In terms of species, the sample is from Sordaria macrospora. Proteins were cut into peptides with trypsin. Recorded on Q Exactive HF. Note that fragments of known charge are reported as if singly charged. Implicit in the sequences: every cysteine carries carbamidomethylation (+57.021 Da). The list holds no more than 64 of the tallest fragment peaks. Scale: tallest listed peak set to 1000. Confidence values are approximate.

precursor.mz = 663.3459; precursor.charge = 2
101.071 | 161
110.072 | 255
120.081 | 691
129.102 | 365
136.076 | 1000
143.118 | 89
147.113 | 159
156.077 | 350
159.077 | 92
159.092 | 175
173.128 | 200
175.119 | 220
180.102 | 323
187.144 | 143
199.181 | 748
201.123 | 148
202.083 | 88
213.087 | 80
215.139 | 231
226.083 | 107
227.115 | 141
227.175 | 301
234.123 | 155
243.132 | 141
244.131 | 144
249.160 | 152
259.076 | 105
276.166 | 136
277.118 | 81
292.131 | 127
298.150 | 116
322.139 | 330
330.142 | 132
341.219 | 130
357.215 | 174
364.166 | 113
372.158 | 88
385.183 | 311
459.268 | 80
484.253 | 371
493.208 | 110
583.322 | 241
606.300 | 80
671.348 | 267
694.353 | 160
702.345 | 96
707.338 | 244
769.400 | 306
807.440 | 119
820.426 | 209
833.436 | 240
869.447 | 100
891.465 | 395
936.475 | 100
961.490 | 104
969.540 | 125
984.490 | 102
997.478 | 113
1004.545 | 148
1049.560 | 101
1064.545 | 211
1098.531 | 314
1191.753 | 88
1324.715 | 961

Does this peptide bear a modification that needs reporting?
No, nothing to report.

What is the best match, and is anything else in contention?
1. SAYIAITLEGCK - fairly confident

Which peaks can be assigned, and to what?
147.113 y1, 364.166 y3, 493.208 y4, 606.300 y5, 707.338 y6, 820.426 y7, 891.465 y8, 1004.545 y9, 159.077 b2, 322.139 b3, 129.102 y1-H2O, 136.076 imm. Y